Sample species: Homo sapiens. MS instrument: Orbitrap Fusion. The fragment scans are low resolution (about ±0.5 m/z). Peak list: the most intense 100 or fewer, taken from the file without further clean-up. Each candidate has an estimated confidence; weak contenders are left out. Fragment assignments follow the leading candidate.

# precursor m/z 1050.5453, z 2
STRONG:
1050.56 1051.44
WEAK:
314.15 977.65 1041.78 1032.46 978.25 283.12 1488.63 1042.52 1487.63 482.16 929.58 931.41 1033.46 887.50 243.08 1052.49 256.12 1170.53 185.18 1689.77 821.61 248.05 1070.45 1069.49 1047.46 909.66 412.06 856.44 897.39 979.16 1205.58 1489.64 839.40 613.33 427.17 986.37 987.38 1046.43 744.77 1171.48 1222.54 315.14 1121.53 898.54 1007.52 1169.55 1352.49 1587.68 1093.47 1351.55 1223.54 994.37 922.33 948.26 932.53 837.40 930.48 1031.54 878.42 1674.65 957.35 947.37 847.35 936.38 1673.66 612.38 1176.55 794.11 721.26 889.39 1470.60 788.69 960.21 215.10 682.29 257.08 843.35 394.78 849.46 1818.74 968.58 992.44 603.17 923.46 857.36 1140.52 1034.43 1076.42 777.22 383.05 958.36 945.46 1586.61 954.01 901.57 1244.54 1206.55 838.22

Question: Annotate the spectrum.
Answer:
  283.12 y2
  412.06 y3
  612.38 y5
  856.44 y7
  992.44 y8
  1093.47 y9
  1222.54 y10
  1351.55 y11
  1487.63 y12
  1586.61 y13
  794.11 y13++
  1673.66 y14
  837.40 y14++
  929.58 y16++
  243.08 b2
  314.15 b3
  427.17 b4
  613.33 b6
  878.42 b8
  1007.52 b9
  1244.54 b11
  1488.63 b13
  977.65 b17++
  1076.42 y9-NH3
  215.10 a2
  1041.78 parent-H2O++
  1042.52 parent-NH3++
  857.36 y7 isotope
  1223.54 y10 isotope
  1352.49 y11 isotope
  1489.64 b13 isotope
  1674.65 y14 isotope

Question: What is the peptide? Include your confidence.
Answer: {"LEALSVK[+8.0142]EETK[+8.0142]EDAEEK[+8.0142]Q": "confident, 99%"}